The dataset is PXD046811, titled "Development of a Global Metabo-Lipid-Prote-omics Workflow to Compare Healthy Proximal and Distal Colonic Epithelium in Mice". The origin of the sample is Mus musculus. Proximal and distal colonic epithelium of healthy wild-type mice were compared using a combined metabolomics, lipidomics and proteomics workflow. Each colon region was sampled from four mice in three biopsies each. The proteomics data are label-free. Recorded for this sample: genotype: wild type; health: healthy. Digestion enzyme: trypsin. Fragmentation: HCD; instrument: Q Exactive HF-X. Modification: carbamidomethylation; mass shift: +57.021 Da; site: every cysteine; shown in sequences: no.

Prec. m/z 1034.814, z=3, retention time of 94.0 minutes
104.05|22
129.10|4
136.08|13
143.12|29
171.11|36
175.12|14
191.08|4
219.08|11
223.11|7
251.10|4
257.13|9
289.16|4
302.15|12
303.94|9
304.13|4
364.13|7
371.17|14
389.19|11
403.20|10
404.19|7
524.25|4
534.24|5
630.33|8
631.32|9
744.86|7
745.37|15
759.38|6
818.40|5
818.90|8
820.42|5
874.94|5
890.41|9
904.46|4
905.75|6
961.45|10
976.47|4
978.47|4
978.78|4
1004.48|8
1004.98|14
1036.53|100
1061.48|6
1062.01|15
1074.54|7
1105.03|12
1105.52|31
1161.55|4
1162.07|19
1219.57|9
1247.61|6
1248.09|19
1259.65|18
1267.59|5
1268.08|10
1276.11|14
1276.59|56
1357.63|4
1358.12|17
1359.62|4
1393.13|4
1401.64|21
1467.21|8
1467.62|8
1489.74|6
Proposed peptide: AVMSYGGDLSNGSDLFGGN[Deamidated]GKLAMQNLNDR (95%)
Modifications: deamidation on N19; Calculated mass: 3101.4182 Da; Explained intensity: 47%; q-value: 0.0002; Source protein: Keratin, type I cytoskeletal 20 (Krt20, Q9D312); Protein's organism: Mus musculus; Observed mass: 3101.420 Da
Peak assignments:
104.05 → imm(M)
136.08 → imm(Y)
143.12 → a2
171.11 → b2
175.12 → y1
302.15 → b3
371.17 → b4-H2O
389.19 → b4
404.19 → y3
534.24 → b5-H2O
630.33 → y11 2+
631.32 → y5
744.86 → y14 2+
759.38 → y6
818.40 → y15 2+
818.90 → y15 2+ isotope
874.94 → y16 2+
890.41 → y7
961.45 → y8
1004.48 → y19 2+
1004.98 → y19 2+ isotope
1074.54 → y9
1105.03 → y21 2+
1105.52 → y21 2+ isotope
1161.55 → y22 2+
1259.65 → y11
1267.59 → y25-NH3 2+
1268.08 → y25-NH3 2+ isotope
1276.11 → y25 2+
1357.63 → y26 2+
1467.62 → b15